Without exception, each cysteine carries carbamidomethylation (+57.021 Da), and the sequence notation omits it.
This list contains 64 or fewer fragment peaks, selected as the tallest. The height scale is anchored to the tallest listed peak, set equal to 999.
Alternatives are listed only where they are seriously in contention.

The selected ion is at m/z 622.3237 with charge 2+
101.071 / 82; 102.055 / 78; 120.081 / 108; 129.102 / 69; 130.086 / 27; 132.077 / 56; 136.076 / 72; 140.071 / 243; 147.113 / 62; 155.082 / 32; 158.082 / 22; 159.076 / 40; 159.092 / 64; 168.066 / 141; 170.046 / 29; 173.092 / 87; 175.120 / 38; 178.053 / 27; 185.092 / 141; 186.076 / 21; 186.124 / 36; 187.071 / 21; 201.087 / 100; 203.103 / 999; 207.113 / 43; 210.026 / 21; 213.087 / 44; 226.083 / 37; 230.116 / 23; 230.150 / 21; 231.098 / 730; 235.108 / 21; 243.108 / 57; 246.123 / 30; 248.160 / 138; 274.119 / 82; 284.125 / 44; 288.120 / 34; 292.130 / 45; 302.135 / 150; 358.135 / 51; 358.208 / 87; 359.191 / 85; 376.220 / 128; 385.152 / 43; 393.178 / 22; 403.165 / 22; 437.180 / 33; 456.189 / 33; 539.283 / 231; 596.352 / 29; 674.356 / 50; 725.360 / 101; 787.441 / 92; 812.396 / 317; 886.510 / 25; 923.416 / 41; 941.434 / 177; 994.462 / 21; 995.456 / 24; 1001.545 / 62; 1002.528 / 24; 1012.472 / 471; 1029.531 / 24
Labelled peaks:
175.120: y1
674.356: y6
787.441: y7
886.510: y8
1001.545: y9
243.108: b2
358.135: b3
226.083: b2-NH3
101.071: Imm-Q
Assignment: NQDVLNNSIAR
Estimated confidence: highly likely, 90%
Other possibilities: none in contention
PTMs: none; Molecular formula: C50H86N18O19; Share of listed intensity explained: 8%; Backbone bonds with an ion: 5 of 10; Residues whose order the peaks leave open: N1-Q2, N6-A10

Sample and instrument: The proteins had been digested by trypsin. Mass spectrometer: Orbitrap Fusion. Where isotope peaks gave a fragment's charge, it was converted to its singly charged m/z.